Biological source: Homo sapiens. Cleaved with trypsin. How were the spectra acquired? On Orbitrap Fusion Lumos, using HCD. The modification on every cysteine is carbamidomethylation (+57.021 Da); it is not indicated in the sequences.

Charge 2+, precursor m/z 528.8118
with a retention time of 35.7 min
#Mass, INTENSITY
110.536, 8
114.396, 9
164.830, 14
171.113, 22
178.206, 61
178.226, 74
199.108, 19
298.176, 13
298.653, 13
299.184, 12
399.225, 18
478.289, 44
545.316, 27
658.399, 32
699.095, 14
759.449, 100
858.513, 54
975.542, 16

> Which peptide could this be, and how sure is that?
TPVTLK(gg)QR - 0.99

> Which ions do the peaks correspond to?
y3 at 545.316, y4 at 658.399, y5 at 759.449, y6 at 858.513, y7^2+ at 478.289, b2 at 199.108, b3 at 298.176, b4 at 399.225, a2 at 171.113

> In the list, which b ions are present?
b2, b3 and b4.